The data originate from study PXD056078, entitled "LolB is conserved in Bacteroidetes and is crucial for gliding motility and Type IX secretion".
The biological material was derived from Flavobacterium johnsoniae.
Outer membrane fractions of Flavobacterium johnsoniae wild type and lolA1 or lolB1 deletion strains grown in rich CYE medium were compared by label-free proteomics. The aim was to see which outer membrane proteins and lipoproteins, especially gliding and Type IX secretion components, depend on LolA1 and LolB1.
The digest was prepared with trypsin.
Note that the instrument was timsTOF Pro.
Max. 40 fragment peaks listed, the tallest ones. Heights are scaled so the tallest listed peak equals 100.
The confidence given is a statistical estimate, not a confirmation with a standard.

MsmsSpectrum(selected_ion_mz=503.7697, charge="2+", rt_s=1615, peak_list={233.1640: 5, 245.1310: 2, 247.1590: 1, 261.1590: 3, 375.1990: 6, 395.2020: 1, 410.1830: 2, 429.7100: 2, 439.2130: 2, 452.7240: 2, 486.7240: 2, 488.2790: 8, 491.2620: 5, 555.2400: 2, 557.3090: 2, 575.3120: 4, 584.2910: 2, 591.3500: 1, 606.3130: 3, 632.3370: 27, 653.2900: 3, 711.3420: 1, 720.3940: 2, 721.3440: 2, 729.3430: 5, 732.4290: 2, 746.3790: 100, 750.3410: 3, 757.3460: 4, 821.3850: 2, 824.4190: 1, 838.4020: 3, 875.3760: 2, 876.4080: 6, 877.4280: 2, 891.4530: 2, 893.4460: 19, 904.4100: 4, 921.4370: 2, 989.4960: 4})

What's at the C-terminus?
Arginine (R)

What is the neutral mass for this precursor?
Using (m/z − 1.00728) × 2, the mass is 1005.525 Da.

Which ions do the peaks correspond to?
233.1640 is a2, 261.1590 is b2, 375.1990 is b3, 488.2790 is y4, 557.3090 is y5-H2O, 575.3120 is y5, 632.3370 is b6, 729.3430 is y7-NH3, 746.3790 is y7, 876.4080 is y8-NH3, 893.4460 is y8

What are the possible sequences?
LFNGSLEAR
Conf.: confident